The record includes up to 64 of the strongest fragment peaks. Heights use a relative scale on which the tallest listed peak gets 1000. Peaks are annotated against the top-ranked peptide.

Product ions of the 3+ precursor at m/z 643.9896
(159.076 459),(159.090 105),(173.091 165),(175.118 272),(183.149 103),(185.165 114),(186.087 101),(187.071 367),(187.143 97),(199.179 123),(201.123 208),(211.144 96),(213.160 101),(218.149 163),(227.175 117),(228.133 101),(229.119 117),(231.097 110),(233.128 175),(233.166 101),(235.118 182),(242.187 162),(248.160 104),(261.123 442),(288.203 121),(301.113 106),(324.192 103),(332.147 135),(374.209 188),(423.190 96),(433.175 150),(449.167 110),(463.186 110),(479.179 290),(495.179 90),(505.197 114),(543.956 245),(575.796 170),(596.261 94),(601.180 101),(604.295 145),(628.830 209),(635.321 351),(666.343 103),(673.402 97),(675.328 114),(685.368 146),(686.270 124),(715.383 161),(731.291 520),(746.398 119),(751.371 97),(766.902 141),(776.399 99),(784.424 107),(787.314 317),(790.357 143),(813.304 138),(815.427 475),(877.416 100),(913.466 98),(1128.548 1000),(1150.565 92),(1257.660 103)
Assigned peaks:
y10 1128.548
y14^2 815.427
a2 159.076
b2 187.071
y14^3 543.956
y11^2 628.830
y2-17 201.123
internal PYL 374.209
y2 218.149
y12^2 685.368
y5 604.295
y7 790.357
y13^2 766.902
y6 675.328
b3 301.113
Possible identities: {"DANPYLKPLQDAEEQAK": 0.99}
Chemical formula: C84H132N22O30
Theoretical neutral mass: 1928.9480 Da
Mass error: -0.5 ppm
Explained intensity: 36%
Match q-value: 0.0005
Stretches of unproven order: D1-A2, P8-Q10, E13-Q15, A16-K17

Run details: The sample was taken from Nicotiana benthamiana. Experimental condition: material: leaf; treatment: biotin labelling; time: 30 min; extract: streptavidin enrichment of biotinylated proteins. Proteins were cut into peptides with trypsin. These are HCD spectra acquired on Q Exactive.